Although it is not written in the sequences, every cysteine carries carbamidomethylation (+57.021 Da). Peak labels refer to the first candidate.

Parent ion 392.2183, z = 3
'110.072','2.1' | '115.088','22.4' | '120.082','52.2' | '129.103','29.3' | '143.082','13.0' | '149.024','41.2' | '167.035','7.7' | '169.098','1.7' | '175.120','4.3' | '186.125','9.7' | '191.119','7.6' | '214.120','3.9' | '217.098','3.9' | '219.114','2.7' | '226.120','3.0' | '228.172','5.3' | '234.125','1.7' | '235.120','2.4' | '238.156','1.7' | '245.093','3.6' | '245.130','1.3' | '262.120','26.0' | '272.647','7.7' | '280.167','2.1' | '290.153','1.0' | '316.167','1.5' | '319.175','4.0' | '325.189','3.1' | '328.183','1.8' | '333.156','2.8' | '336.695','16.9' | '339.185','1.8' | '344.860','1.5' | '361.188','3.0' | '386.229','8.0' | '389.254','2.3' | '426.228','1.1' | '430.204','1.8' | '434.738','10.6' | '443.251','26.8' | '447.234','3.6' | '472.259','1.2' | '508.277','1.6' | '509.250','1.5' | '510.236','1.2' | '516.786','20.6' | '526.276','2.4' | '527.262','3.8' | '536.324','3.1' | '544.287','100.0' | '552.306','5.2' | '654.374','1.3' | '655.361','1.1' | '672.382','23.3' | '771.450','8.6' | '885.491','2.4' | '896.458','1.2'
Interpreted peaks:
* 544.287 = y5
* 120.082 = imm. F
* 443.251 = y8++
* 262.120 = internal FN
* 672.382 = y6
* 115.088 = a2
* 516.786 = y9++
* 336.695 = y6++
* 143.082 = b2
* 434.738 = y8-NH3++
* 186.125 = internal NV-CO
* 771.450 = y7
* 386.229 = y7++
* 272.647 = y5++
* 191.119 = internal AF-CO
* 228.172 = internal VK
* 552.306 = y10++
* 175.120 = y1
* 319.175 = y3
* 214.120 = internal NV
* 527.262 = y5-NH3
* 447.234 = y4
* 361.188 = internal FNV
* 226.120 = internal PQ
* 333.156 = internal AFN
* 219.114 = internal AF
* 526.276 = y5-H2O
* 885.491 = y8
* 430.204 = y4-NH3
* 328.183 = y6-NH3++
* 234.125 = internal FN-CO
* 508.277 = y9-NH3++
* 344.860 = y9+++
* 654.374 = y6-H2O
* 655.361 = y6-NH3
* 290.153 = b3
Suggested sequence: AAFNVKPQGSR (confident)
Calculated monoisotopic mass: 1173.6255 Da | Precursor error: +6.5 ppm | Share of listed intensity explained: 78% | Bonds covered: 9 of 10 | Protein match: Mitochondrial intermediate peptidase (MIPEP, Q99797) | Location: 45-55 | Organism: Homo sapiens | Order not fixed by the main ion series: G9-S10

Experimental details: This one is from Homo sapiens. Ions fragmented via HCD.